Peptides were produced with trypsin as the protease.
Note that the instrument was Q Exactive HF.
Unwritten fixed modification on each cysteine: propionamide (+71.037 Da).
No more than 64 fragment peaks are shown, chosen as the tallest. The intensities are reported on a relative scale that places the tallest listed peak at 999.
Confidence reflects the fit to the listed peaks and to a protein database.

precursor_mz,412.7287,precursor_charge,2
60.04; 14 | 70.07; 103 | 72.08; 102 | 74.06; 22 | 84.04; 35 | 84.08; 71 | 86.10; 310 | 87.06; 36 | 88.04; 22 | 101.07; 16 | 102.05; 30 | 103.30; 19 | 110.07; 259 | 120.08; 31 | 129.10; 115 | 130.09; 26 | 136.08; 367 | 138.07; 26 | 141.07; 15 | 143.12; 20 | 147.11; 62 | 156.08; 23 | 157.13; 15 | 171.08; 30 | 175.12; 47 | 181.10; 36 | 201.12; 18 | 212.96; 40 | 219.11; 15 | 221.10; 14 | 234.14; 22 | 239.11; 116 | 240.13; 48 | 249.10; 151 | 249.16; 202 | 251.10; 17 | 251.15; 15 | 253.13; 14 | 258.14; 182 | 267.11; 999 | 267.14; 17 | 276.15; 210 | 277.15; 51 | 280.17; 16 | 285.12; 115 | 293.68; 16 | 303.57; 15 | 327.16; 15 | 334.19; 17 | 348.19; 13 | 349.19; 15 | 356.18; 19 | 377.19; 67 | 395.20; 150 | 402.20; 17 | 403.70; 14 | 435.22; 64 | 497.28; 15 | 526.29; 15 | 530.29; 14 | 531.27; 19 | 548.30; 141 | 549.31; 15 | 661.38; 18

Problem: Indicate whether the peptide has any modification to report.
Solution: Nope.

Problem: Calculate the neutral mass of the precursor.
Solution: 823.443 Da, found by subtracting 1.00728 from the m/z and multiplying the difference by 2.

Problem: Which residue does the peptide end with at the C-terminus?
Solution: Lysine, symbol K.

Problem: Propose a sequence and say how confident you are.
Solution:
1. YLISNSK [near certain]

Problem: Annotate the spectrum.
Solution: 60.04 = imm S, 84.08 = imm K-17, 86.10 = imm L/I, 87.06 = imm N, 129.10 = y1-18, 130.09 = y1-17, 136.08 = imm Y, 147.11 = y1, 234.14 = y2, 249.16 = a2, 277.15 = b2, 348.19 = y3, 402.20 = internal ISNS, 435.22 = y4, 530.29 = y5-18, 531.27 = y5-17, 548.30 = y5, 661.38 = y6

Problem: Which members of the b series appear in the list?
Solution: b2.

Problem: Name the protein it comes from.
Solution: DDB1- and CUL4-associated factor 11 (DCAF11, Q5E9I8), residues 369 to 375 (not unique: other genes encoding it, 1).